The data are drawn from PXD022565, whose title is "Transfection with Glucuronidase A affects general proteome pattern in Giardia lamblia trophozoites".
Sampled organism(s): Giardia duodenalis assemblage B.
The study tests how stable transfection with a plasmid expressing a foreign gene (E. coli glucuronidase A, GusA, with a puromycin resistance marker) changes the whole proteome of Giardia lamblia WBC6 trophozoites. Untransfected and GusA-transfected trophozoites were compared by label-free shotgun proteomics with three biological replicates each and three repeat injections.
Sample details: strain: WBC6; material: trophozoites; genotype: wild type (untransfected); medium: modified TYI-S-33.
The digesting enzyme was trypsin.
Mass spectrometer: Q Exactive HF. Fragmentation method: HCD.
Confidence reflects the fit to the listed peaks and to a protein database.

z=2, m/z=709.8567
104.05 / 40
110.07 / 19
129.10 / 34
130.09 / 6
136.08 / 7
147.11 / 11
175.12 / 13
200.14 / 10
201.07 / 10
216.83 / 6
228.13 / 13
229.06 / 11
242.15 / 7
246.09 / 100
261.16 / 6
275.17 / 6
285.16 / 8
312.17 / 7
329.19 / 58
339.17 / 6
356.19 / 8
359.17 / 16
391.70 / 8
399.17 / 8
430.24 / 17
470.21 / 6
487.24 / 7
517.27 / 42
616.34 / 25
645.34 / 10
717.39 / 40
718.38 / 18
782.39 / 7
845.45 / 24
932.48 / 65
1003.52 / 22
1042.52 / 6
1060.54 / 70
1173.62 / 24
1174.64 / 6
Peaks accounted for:
175.12: y1 +R
329.19: y3 +PG
430.24: y4 +T
517.27: y5 +S
616.34: y6 +V
717.39: y7 +T
845.45: y8 +Q
932.48: y9 +S
1003.52: y10 +A
1060.54: y11 +G
1173.62: y12 +L
246.09: b2 +MN
359.17: b3 +L
487.24: b5 +GA
312.17: y3-NH3
1042.52: y11-H2O
229.06: b2-NH3
399.17: b4-NH3
470.21: b5-NH3
200.14: int. NL-CO
228.13: int. NL
242.15: int. LGA
285.16: int. NLG
356.19: int. NLGA
104.05: immonium M
ID: MNLGASQTVSTPGR - confident
Molecular formula: C57H99N19O21S
Precursor error: +0.3 ppm
Matched intensity: 80%
Bonds covered: 11 of 13
Source protein: UVR domain-containing protein (QR46_4358, A0A132NNK1)
Location: 340-353
Taxon: Giardia duodenalis